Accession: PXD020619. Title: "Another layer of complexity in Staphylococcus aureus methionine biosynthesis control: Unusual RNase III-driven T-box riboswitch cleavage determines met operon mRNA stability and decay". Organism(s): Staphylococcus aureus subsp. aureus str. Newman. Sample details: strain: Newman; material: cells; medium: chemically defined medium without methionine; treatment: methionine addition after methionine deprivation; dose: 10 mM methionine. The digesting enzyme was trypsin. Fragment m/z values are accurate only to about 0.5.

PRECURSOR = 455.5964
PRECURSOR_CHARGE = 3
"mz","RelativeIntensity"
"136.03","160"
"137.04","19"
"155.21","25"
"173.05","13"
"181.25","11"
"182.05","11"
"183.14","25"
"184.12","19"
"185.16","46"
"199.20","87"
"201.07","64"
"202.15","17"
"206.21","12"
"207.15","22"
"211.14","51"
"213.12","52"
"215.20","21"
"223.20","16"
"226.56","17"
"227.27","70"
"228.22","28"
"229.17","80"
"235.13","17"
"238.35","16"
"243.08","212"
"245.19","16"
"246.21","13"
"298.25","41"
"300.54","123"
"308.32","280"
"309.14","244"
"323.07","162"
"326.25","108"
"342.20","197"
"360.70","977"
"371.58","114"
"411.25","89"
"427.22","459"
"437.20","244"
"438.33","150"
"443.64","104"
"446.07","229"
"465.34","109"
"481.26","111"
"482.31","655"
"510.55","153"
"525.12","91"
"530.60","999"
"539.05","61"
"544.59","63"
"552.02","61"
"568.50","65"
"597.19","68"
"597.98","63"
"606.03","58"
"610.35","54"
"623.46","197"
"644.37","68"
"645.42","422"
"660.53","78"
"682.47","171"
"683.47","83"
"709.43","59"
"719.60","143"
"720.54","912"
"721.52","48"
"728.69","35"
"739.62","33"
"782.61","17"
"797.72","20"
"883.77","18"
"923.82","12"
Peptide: K(+8)GSSNYPIEILK(+8)
Match probability: 0.95
Chemical formula: C49[13C]12H101N11[15N]4O19 | Theoretical neutral mass: 1363.7682 Da | Error: -0.6 ppm | Explained intensity: 39% | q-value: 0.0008 | Protein: Oligopeptidase F (NWMN_0870, A0A0H3KBV6) | Protein positions: 559-570 | Taxon: Staphylococcus aureus
Matched peaks:
imm Y	136.03
y1	155.21
b6 2+	323.07
y6 2+	360.70
b7 2+	371.58
b5-NH3	465.34
b5	482.31
y5	623.46
b6	645.42
y6	720.54
y6 13C	721.52